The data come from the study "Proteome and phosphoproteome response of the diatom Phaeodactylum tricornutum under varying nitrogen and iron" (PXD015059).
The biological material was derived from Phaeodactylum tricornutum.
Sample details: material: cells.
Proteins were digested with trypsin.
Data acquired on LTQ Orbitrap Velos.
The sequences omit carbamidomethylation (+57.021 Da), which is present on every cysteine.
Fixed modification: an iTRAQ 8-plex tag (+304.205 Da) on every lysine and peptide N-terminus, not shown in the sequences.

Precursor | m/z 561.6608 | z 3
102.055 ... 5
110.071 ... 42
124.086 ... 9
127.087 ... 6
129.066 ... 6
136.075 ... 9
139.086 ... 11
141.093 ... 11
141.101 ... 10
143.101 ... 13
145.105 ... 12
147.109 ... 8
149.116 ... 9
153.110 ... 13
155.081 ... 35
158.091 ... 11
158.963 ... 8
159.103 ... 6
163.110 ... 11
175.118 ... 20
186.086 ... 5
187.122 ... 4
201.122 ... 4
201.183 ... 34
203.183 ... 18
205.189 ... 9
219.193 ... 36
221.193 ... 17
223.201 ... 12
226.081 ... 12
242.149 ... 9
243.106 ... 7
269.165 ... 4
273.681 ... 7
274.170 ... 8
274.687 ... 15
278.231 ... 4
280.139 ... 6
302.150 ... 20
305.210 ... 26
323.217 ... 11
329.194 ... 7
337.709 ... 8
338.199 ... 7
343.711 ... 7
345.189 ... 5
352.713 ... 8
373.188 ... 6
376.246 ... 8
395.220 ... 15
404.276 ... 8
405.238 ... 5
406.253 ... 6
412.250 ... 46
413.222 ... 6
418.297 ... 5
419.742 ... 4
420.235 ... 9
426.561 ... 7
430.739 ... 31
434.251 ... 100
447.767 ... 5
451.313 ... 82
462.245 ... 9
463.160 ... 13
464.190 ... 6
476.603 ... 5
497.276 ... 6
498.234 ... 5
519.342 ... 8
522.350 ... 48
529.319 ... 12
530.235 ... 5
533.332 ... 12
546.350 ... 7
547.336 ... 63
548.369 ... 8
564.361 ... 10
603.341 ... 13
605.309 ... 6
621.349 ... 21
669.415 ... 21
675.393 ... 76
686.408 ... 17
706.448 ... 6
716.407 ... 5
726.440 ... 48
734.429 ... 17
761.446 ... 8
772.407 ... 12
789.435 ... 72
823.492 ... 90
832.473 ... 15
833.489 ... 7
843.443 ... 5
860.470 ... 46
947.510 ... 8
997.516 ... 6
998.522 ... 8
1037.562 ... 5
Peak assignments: 451.313 y1 +K | 522.350 y2 +A | 669.415 y3 +F | 726.440 y4 +G | 823.492 y5 +P | 412.250 y5^2+ | 447.767 y6^2+ +A | 434.251 b1 +E | 547.336 b2 +L | 675.393 b3 +Q | 789.435 b4 +N | 860.470 b5 +A | 529.319 b2-H2O | 772.407 b4-NH3 | 843.443 b5-NH3 | 997.516 b7-NH3 | 406.253 a1 | 519.342 a2 | 832.473 a5 | 127.087 int PG-CO | 155.081 int PG | 158.091 int NA-CO | 186.086 int NA | 242.149 int LQ | 243.106 int QN | 302.150 int PGF | 102.055 immonium E | 305.210 whole tag
Leading candidate: ELQNAPGFAK
Match probability: 0.99
Runners-up: -
Modifications: only the fixed ones
Elemental formula: C62[13C]14H123N19[15N]2O21
Precursor mass error: -0.4 ppm
Intensity explained: 54%
Backbone bonds with an ion: 9 of 9
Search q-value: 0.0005
Protein's organism: Phaeodactylum tricornutum